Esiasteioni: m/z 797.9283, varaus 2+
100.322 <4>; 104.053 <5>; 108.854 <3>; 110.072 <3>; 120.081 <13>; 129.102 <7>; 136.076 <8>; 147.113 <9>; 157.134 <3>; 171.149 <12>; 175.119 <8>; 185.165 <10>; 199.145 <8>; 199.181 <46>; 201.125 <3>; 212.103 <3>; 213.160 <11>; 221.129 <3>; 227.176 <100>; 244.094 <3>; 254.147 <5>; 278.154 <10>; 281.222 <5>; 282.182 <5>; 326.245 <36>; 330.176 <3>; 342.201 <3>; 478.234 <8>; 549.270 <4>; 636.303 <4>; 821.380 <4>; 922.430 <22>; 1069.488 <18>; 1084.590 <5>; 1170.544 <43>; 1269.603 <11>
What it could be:
1) LLVVTFTNASAAEMK - confident, 99%
Modifications: none
Elemental formula: C71H119N17O22S
Calculated monoisotopic mass: 1593.8436 Da
Mass error: -1.0 ppm
Share of listed intensity explained: 86%
Backbone bonds with an ion: 11 of 14
Source protein: ATP-dependent helicase/nuclease subunit A (addA, P23478)
Protein positions: 60-74
Precursor neutral mass: 1593.842 Da
Assigned peaks: 104.053: imm. M | 120.081: imm. F | 129.102: y1-H2O | 147.113: y1 | 171.149: VV-CO internal | 185.165: LV-CO internal | 199.145: VV internal | 199.181: a2 | 201.125: VT internal | 213.160: LV internal | 227.176: b2 | 278.154: y2 | 326.245: b3 | 478.234: y4 | 549.270: y5 | 636.303: y6 | 821.380: y8 | 922.430: y9 | 1069.488: y10 | 1170.544: y11 | 1269.603: y12

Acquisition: Organism(s): Bacillus subtilis subsp. subtilis str. 168. The digest was prepared with trypsin. The experiment used Q Exactive as its mass spectrometer.